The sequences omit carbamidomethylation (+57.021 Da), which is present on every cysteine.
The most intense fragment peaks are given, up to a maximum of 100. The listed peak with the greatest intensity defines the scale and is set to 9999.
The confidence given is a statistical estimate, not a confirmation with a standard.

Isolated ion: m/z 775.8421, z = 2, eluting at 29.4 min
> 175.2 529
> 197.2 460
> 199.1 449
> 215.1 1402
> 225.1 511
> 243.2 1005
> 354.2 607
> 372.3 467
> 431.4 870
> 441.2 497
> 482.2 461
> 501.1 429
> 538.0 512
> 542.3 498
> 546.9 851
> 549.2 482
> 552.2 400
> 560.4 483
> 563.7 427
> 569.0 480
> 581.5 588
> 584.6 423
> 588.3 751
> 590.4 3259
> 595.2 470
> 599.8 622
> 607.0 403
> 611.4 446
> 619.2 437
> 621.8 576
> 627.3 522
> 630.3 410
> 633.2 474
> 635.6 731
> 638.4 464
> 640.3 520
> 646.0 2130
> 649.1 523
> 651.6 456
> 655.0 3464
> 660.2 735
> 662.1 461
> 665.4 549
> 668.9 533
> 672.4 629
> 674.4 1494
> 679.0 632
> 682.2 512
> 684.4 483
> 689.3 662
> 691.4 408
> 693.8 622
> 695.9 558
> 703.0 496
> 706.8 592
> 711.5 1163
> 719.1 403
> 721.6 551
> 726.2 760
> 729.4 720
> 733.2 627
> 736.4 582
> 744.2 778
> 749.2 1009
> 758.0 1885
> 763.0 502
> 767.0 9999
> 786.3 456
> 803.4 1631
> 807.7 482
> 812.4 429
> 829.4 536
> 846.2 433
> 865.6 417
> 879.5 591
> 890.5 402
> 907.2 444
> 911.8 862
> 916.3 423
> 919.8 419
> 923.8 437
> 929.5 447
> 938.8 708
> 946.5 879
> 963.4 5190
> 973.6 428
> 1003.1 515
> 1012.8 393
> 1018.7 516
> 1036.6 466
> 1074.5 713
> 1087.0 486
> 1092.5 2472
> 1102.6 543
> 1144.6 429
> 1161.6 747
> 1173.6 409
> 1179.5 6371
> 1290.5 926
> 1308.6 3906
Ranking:
1. ELESECENEQKR [99%]
PTMs: only the fixed ones
Precursor neutral mass: 1549.670 Da
Residues whose order the peaks leave open: N8-E9, Q10-K11
Peak annotations: [(175.2, "y1+"), (215.1, "a2+"), (225.1, "b2-H2O+"), (243.2, "b2+"), (354.2, "b3-H2O+"), (372.3, "b3+"), (431.4, "y3+"), (441.2, "b4-H2O+"), (542.3, "y4-H2O+"), (546.9, "y8++"), (588.3, "b5+"), (590.4, "y9++"), (646.0, "y10-H2O++"), (655.0, "y10++"), (674.4, "y5+"), (711.5, "y11++"), (767.0, "prec-H2O++"), (803.4, "y6+"), (946.5, "y7-NH3+"), (963.4, "y7+"), (1074.5, "y8-H2O+"), (1092.5, "y8+"), (1161.6, "y9-H2O+"), (1179.5, "y9+"), (1290.5, "y10-H2O+"), (1308.6, "y10+")]

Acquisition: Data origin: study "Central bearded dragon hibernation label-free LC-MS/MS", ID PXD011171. Material from Pogona vitticeps was analysed. Peptides were generated by digestion with trypsin. Spectra from Orbitrap Fusion Lumos. Fragment m/z values are accurate only to about 0.5.